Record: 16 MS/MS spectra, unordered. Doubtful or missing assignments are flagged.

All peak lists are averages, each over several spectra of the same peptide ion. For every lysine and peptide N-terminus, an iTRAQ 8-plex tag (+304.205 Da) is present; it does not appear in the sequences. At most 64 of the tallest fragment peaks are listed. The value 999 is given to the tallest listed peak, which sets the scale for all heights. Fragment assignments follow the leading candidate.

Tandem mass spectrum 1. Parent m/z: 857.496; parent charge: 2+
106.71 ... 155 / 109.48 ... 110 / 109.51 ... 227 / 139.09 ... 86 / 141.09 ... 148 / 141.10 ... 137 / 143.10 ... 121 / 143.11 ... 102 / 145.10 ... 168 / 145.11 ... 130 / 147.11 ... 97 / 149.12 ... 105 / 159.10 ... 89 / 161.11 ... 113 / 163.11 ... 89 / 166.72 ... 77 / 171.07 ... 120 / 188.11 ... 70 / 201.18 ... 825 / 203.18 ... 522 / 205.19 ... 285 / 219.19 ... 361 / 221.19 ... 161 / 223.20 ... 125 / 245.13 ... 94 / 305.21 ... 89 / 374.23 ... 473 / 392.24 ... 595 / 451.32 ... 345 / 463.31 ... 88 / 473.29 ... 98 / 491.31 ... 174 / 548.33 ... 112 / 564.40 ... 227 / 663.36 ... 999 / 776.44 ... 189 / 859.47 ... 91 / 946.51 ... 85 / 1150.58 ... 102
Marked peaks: 305.21: cleaved tag, 392.24: b1, 451.32: y1, 463.31: a2, 473.29: b2-18, 491.31: b2, 548.33: b3, 564.40: y2, 663.36: b4, 776.44: b5, 946.51: b7-18, 1150.58: b9
Proposed sequence: SVGDLTSADLK
Estimated confidence: 99%

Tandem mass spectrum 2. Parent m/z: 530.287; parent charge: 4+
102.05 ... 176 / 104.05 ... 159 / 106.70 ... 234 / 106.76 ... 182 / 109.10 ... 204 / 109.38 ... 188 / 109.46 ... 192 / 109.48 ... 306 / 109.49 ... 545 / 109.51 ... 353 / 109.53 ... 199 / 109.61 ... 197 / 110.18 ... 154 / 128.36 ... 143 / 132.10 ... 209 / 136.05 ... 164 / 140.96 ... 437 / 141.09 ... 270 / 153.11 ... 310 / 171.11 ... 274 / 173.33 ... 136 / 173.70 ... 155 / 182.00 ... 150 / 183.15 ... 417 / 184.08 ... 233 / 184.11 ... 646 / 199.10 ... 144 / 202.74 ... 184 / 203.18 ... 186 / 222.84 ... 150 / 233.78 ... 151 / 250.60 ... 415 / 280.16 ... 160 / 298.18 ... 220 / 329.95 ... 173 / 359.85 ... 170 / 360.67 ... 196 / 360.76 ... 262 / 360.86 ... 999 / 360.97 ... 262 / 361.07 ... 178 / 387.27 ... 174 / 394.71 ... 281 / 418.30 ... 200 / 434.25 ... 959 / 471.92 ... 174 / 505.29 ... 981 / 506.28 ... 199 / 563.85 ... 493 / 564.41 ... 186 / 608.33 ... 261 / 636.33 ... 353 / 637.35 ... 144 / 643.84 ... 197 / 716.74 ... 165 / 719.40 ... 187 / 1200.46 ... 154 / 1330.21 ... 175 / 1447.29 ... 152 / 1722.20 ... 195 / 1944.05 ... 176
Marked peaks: 102.05: immonium E, 104.05: immonium M, 132.10: y1, 280.16: int PLS-18, 298.18: int PLS, 434.25: b1, 505.29: b2, 506.28: b2+i, 608.33: a3, 636.33: b3
Proposed sequence: EAMTPLSEFEDKL
Estimated confidence: 90%

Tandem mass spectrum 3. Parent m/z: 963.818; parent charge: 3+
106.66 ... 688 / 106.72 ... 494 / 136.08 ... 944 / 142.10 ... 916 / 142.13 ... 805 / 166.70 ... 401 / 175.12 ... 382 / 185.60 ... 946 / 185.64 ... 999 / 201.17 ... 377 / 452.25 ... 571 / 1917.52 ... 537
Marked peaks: 136.08: immonium Y, 175.12: y1, 452.25: b1
Proposed sequence: M(+15.99)VVSTYQAASGAGAAAMEELVQQTR
Estimated confidence: 60%

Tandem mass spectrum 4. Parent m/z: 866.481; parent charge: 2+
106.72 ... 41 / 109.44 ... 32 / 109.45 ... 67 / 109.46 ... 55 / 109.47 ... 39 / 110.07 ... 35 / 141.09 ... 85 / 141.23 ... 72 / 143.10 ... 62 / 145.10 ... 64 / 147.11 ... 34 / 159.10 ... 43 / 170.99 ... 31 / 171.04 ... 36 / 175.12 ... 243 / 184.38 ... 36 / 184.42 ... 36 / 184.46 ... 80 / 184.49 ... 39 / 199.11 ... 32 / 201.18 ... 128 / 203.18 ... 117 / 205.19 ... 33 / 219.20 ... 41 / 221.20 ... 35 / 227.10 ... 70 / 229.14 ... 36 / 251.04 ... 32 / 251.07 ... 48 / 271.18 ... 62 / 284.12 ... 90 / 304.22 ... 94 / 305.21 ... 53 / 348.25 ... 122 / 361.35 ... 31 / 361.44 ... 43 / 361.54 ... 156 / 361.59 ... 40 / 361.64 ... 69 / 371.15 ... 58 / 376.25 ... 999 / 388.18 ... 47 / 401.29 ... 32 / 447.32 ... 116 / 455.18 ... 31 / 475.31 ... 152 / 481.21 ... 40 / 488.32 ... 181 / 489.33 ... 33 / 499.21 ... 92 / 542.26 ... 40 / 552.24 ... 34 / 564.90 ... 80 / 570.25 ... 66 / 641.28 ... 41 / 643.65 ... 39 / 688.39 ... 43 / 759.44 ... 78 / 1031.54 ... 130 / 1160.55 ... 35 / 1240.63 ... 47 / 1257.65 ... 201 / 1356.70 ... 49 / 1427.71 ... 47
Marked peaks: 175.12: y1, 199.11: int PE-28, 227.10: int PE, 271.18: y2-17, 284.12: int PEG, 305.21: cleaved tag, 348.25: a1, 371.15: int PEGS, 376.25: b1, 401.29: y3, 447.32: a2, 475.31: b2, 488.32: y4, 489.33: y4+i, 499.21: int PEGSQ, 570.25: int PEGSQA, 688.39: y6, 759.44: y7, 1031.54: y10, 1160.55: y11, 1240.63: y12-17, 1257.65: y12, 1356.70: y13, 1427.71: b12-17
Proposed sequence: AVPEGSQAAESLLR
Estimated confidence: 99%

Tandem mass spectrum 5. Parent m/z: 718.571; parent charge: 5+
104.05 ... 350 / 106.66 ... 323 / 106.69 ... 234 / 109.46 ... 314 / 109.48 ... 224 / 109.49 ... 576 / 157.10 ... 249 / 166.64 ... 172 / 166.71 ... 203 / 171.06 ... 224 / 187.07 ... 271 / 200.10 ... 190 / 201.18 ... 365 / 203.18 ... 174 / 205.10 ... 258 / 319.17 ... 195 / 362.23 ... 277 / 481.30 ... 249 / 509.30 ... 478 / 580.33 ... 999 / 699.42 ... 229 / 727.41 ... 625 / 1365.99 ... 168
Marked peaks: 104.05: immonium M, 187.07: int GE, 200.10: int AQ, 319.17: y3, 362.23: b1, 481.30: a2, 509.30: b2, 580.33: b3, 699.42: a4, 727.41: b4
Proposed sequence: GFAFVTMASGEEAQAAIDKFDTFQVSGR
Estimated confidence: 60%

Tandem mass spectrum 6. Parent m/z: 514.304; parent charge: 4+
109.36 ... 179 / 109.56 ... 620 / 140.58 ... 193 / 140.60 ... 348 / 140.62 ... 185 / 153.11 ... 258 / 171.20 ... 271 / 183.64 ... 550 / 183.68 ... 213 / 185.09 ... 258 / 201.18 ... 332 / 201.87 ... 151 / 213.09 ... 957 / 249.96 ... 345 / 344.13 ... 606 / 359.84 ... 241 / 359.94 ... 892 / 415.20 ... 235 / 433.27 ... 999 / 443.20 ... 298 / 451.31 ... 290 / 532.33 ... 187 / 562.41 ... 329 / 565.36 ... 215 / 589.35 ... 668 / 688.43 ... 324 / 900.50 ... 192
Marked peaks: 344.13: int PDM, 433.27: b1, 443.20: int VPDM, 451.31: y1, 532.33: b2, 565.36: y2, 589.35: b3, 688.43: b4, 900.50: b6
Proposed sequence: QVGVPDMVVFLNK
Estimated confidence: 99%

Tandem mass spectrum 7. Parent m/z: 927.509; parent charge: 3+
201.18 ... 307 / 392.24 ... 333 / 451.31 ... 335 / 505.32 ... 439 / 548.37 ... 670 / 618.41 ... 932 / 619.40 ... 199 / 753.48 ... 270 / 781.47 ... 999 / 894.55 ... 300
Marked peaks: 392.24: b1, 451.31: y1, 505.32: b2, 548.37: y2, 618.41: b3, 619.40: b3+i, 753.48: a4, 781.47: b4, 894.55: b5
Proposed sequence: SILYIPGMGPLNNEDVTNPK
Estimated confidence: 90%

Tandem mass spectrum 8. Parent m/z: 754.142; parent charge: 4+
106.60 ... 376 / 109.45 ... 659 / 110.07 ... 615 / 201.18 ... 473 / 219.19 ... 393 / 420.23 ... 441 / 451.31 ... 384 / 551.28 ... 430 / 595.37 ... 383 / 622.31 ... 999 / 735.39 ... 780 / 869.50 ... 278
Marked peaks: 110.07: immonium H, 420.23: b1, 451.31: y1, 551.28: b2, 595.37: y3, 622.31: b3, 735.39: b4
Proposed sequence: DMAIIAM(+15.99)GIEIESHEFDPVGSK
Estimated confidence: 90%

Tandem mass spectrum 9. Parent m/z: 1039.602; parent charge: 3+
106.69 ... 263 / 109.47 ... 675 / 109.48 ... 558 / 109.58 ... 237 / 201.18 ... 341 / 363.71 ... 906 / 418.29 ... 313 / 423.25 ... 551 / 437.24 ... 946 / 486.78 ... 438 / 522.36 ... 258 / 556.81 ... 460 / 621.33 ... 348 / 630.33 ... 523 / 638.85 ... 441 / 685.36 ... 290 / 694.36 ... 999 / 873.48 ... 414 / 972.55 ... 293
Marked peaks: 363.71: b4^2, 418.29: b1, 437.24: b5^2, 486.78: b6^2, 522.36: y2, 556.81: b8-18^2, 621.33: b9-18^2, 630.33: b9^2, 685.36: b10-18^2, 694.36: b10^2, 873.48: b5, 972.55: b6
Proposed sequence: LGHNFVGTEQILLGLIGEGTGIAAK
Estimated confidence: 90%

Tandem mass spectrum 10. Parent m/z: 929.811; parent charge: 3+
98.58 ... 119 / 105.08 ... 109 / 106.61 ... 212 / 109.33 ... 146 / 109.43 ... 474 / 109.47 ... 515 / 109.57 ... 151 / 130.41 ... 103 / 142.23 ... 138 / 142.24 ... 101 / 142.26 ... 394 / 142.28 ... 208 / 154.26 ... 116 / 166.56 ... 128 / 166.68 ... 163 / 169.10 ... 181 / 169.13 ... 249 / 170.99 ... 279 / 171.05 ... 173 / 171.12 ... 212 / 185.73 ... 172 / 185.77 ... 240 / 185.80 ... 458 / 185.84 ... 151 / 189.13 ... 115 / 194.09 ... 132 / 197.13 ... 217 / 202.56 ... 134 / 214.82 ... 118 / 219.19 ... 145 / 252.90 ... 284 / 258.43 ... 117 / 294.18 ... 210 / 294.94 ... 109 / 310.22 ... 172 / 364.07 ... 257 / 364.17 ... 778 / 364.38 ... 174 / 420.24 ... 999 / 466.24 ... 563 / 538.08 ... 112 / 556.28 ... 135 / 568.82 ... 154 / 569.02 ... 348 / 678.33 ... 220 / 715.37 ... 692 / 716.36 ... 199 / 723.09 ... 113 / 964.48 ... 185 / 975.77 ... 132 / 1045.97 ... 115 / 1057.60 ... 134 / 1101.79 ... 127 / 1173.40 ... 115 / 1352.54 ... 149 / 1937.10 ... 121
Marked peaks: 420.24: b1, 466.24: y4, 678.33: y6, 715.37: y12^2
Proposed sequence: DPPVLMAAGSDPALWQRPDSFGR
Estimated confidence: 60%

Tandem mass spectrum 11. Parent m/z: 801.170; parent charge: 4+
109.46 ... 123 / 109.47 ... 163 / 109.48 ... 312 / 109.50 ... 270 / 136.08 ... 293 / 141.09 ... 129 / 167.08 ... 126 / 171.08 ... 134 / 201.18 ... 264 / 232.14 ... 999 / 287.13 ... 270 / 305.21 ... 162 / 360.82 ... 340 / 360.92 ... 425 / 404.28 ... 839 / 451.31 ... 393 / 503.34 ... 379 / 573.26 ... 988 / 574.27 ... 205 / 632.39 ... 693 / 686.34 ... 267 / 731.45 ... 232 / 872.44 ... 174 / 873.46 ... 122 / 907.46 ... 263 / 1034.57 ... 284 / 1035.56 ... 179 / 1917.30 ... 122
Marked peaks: 232.14: y2, 287.13: y5^2, 305.21: cleaved tag, 404.28: b1, 503.34: b2, 573.26: y5, 574.27: y5+i, 632.39: b3, 686.34: y6, 731.45: b4, 872.44: y8, 1034.57: b7, 1035.56: b17^2
Proposed sequence: VVEVSTDPSAPSRPVDELFSVIPEDGR
Estimated confidence: 90%

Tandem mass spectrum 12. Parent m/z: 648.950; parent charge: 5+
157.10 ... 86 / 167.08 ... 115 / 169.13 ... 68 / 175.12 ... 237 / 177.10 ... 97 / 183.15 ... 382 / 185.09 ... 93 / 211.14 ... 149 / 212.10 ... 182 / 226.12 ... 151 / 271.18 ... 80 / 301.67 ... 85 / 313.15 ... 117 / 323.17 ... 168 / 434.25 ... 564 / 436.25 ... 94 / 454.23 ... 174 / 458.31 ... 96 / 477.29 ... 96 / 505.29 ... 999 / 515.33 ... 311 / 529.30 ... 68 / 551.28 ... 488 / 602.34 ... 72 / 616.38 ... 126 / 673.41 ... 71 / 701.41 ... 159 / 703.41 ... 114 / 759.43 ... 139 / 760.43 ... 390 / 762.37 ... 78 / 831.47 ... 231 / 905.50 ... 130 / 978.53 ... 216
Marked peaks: 157.10: int VG, 167.08: int PS-18, 175.12: y1, 183.15: int PI-28, 185.09: int PS, 211.14: int PI, 212.10: int PN, 226.12: int PQ, 271.18: y2-17, 313.15: int PNT, 323.17: int PPQ, 434.25: b1, 436.25: int PPQL, 454.23: int PQLD, 458.31: y4, 477.29: a2, 505.29: b2, 515.33: y5, 551.28: int PPQLD, 602.34: b3, 616.38: y6, 673.41: a4, 701.41: b4, 703.41: y7, 760.43: y8, 831.47: y9, 905.50: b6, 978.53: y10
Proposed sequence: EAPVGFTPPQLDPNTPSPIFAGSTGGLLR
Estimated confidence: 90%

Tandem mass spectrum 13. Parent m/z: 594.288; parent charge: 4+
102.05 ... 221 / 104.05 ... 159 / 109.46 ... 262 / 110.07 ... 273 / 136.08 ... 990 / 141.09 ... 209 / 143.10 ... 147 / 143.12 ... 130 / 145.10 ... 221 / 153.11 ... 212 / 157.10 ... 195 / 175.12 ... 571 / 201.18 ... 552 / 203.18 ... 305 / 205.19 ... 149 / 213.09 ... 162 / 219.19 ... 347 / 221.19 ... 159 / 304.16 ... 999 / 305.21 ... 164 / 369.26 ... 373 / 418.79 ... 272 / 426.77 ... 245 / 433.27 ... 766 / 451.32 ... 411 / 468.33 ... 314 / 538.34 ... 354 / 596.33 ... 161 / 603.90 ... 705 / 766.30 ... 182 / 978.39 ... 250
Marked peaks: 102.05: immonium E, 104.05: immonium M, 136.08: immonium Y, 175.12: y1, 304.16: y2, 305.21: cleaved tag, 369.26: int VLR, 433.27: b1, 596.33: b2, 766.30: y6, 978.39: y8
Proposed sequence: QYETMAVLRPDMSEDER
Estimated confidence: 90%

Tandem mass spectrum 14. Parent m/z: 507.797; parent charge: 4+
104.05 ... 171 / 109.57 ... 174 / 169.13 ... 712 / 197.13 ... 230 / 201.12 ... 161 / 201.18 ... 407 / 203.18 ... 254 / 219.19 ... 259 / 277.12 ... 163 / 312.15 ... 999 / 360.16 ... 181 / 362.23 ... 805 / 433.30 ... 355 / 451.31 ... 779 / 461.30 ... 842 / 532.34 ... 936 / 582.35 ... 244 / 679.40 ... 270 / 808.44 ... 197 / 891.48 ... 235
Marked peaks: 104.05: immonium M, 169.13: int PV-28, 197.13: int PV, 277.12: int FE, 312.15: int PVD, 360.16: int DLM, 362.23: b1, 433.30: a2, 451.31: y1, 461.30: b2, 532.34: b3, 582.35: y2, 679.40: b4, 808.44: b5, 891.48: b6-18
Proposed sequence: GVAFETIPVDLMK
Estimated confidence: 99%

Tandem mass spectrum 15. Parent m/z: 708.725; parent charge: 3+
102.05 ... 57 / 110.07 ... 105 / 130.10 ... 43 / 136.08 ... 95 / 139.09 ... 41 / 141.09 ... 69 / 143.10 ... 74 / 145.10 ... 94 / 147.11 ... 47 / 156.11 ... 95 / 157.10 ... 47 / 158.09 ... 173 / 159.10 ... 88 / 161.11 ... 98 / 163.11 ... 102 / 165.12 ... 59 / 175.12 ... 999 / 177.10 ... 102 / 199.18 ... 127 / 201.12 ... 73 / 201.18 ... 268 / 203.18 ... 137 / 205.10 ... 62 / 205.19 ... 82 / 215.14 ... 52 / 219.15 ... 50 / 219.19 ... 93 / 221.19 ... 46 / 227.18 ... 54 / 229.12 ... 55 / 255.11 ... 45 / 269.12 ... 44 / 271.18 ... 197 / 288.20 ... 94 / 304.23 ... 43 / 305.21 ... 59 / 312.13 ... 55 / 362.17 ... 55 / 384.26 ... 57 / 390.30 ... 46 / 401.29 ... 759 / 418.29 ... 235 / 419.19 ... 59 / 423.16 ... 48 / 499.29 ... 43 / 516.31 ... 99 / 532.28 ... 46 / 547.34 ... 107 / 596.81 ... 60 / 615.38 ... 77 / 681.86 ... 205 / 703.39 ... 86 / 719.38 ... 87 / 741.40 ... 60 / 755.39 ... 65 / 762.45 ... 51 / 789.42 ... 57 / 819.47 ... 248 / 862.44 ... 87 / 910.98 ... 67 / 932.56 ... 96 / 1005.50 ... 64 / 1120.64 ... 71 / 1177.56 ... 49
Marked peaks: 102.05: immonium E, 158.09: y1-17, 175.12: y1, 177.10: int GF-28, 199.18: int LL-28, 201.12: int DL-28, 205.10: int GF, 215.14: int TL, 227.18: int LL, 229.12: int DL, 271.18: y2-17, 288.20: y2, 305.21: cleaved tag, 362.17: int FVD, 384.26: y3-17, 390.30: a1, 401.29: y3, 418.29: b1, 419.19: int GFVD, 499.29: y4-17, 516.31: y4, 547.34: b2, 596.81: b8^2, 615.38: y5, 681.86: b10^2, 703.39: y12^2, 719.38: b4, 755.39: b11^2, 762.45: y6, 789.42: y14^2, 819.47: y7, 862.44: b13^2, 932.56: y8, 1120.64: y10
Proposed sequence: LEGDRESTLGFVDLLR
Estimated confidence: 99%

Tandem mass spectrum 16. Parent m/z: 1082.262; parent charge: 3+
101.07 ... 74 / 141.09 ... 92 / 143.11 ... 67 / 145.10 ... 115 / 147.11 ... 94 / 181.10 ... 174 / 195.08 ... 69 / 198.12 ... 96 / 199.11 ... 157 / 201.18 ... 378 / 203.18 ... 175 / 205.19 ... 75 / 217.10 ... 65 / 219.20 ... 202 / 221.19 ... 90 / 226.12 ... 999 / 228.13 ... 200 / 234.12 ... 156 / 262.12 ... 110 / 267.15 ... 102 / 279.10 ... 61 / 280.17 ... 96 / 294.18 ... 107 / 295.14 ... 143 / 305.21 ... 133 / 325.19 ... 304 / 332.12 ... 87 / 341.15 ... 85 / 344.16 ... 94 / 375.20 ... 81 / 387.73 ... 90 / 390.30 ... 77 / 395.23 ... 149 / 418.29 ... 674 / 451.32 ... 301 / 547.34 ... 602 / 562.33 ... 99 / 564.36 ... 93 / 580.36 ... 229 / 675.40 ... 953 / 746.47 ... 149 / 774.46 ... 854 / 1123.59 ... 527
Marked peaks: 101.07: immonium Q, 181.10: int PT-18, 198.12: int PQ-28, 199.11: int PT, 226.12: int PQ, 228.13: int QV, 234.12: int NF-28, 262.12: int NF, 267.15: int FF-28, 295.14: int FF, 305.21: cleaved tag, 325.19: int PQV, 341.15: int DPQ, 375.20: int QVF, 390.30: a1, 418.29: b1, 451.32: y1, 547.34: b2, 580.36: y2, 675.40: b3, 746.47: a4, 774.46: b4, 1123.59: b7
Proposed sequence: LEQVFSDPQVLNFFANPTITVEK
Estimated confidence: 90%

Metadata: The sample analysed here came from Arabidopsis thaliana. Fragmented using HCD.